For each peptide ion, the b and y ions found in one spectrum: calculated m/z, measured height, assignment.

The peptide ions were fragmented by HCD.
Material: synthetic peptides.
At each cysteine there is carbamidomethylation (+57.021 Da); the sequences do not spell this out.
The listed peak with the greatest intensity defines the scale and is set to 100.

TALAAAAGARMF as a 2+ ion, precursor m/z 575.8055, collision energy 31
166.086|3 y1
173.092|67 b2
286.176|57 b3
297.127|3 y2
357.213|23 b4
428.250|14 b5
453.228|5 y3
499.287|9 b6
524.265|8 y4
581.286|71 y5
652.324|74 y6
723.361|95 y7
794.398|100 y8
854.484|5 b10
865.435|97 y9
978.519|24 y10

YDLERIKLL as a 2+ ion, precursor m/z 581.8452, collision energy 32
132.102|8 y1
245.186|36 y2
279.098|46 b2
339.166|2 b5^2+
373.281|6 y3
392.182|6 b3
442.800|27 y7^2+
459.756|12 b7^2+
486.365|2 y4
500.314|9 y8^2+
516.298|100 b8^2+
521.224|2 b4
642.466|14 y5
677.325|23 b5
771.509|34 y6
790.409|21 b6
884.593|57 y7
918.504|100 b7
999.620|58 y8
1031.588|9 b8

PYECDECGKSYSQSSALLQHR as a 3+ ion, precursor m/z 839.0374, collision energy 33
175.119|54 y1
261.123|81 b2
312.178|33 y2
390.166|44 b3
440.236|44 y3
550.197|17 b4
553.320|57 y4
613.726|7 b10^2+
665.224|20 b5
666.405|46 y5
688.849|6 y12^2+
695.258|6 b11^2+
737.442|41 y6
752.897|7 y13^2+
781.408|13 y14^2+
794.266|15 b6
802.803|4 b13^2+
824.474|59 y7
861.423|11 y15^2+
911.506|100 y8
925.944|7 y16^2+
954.297|7 b7
983.458|11 y17^2+
1011.318|6 b8
1039.564|39 y9
1063.473|28 y18^2+
1126.596|80 y10
1127.994|31 y19^2+
1139.413|9 b9
1209.526|31 y20^2+
1289.660|31 y11
1376.692|61 y12
1504.787|7 y13

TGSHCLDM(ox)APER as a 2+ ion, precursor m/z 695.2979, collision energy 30
175.119|20 y1
383.167|33 b4
401.214|33 y3
472.251|20 y4
543.198|27 b5
572.747|100 y9^2+
616.263|40 y10^2+
619.287|40 y5
644.774|27 y11^2+
656.282|20 b6
734.314|33 y6
771.309|27 b7
847.398|47 y7
989.382|13 b9
1007.428|93 y8

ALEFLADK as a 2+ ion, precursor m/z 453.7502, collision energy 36
147.113|39 y1
185.128|62 b2
262.140|79 y2
314.171|6 b3
333.177|100 y3
446.261|46 y4
461.239|4 b4
593.329|39 y5
722.372|39 y6
835.456|4 y7

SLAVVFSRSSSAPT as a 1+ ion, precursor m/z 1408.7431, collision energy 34
201.123|20 b2
217.118|18 y2
272.160|74 b3
288.155|4 y3
371.229|100 b4
470.297|43 b5
617.366|12 b6
704.398|8 b7
705.353|8 y7
792.385|12 y8
860.499|49 b8
939.453|12 y9
947.531|13 b9
1034.563|15 b10
1038.521|8 y10
1121.595|20 b11
1137.590|6 y11
1192.632|32 b12
1289.685|16 b13